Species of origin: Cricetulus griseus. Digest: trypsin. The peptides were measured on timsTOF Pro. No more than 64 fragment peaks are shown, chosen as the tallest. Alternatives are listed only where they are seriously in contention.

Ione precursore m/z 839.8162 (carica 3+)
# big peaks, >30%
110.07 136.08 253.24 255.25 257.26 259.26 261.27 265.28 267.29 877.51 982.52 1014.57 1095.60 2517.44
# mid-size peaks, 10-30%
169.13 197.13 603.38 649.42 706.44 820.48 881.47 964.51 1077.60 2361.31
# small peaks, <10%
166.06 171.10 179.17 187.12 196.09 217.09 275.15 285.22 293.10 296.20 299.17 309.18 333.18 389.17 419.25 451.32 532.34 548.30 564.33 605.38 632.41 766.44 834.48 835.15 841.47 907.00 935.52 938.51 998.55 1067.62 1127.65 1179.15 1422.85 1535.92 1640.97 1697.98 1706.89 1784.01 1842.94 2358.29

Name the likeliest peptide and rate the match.
(tmtpro)-NLAYDTLPVVIHGNGPTK(tmtpro) (0.99)

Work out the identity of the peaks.
110.07: immonium H; 136.08: immonium Y; 296.20: internal PVV; 419.25: b1; 451.32: y1; 532.34: b2; 564.33: y8 2+; 603.38: b3; 649.42: y3; 706.44: y4; 766.44: b4; 820.48: y5; 877.51: y6; 881.47: b5; 964.51: b6-H2O; 982.52: b6; 1014.57: y7; 1077.60: b7-H2O; 1095.60: b7; 1127.65: y8; 1422.85: y11; 1535.92: y12; 1697.98: b13; 2517.44: parent

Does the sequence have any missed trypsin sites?
The peptide contains none.